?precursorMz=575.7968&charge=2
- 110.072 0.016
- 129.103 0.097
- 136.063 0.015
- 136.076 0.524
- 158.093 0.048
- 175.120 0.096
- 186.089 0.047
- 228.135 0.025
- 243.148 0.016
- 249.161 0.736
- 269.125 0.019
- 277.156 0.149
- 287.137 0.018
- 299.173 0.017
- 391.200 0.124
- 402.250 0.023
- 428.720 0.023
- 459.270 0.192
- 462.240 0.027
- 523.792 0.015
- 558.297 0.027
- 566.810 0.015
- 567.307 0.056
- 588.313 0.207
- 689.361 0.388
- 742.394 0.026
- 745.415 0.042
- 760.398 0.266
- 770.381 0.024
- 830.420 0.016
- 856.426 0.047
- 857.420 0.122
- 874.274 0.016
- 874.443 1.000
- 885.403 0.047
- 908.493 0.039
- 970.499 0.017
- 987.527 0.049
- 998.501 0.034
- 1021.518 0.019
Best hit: YINATEGGAVR
Probability: 99%
PTMs: none
Theoretical neutral mass: 1149.5778 Da
Precursor error: +1.1 ppm
Precursor neutral mass: 1149.579 Da
Order not fixed by the main ion series: G8-V10
Fragment annotation:
mz,ion
136.076,Imm-Y
158.093,y1-NH3
175.120,y1
186.089,int NA
228.135,int IN
249.161,a2
269.125,int NAT-H2O
277.156,b2
287.137,int NAT
299.173,int INA
391.200,b3
402.250,y4
428.720,y9-H2O++
459.270,y5
462.240,b4
588.313,y6
689.361,y7
742.394,y8-H2O
760.398,y8
856.426,y9-H2O
857.420,y9-NH3
874.443,y9
970.499,y10-NH3
987.527,y10

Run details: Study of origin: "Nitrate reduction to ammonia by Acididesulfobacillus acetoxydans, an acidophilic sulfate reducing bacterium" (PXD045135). The sample was sourced from Acididesulfobacillus acetoxydans. Experimental condition: strain: DSM 29876; material: cells; medium: anoxic basal medium with glycerol and yeast extract; time: mid-exponential phase; treatment: nitrate as electron acceptor (20 mM nitrate). The peptides come from proteins digested with trypsin. Peptides were fragmented with HCD and the spectra were recorded on Orbitrap Exploris 480.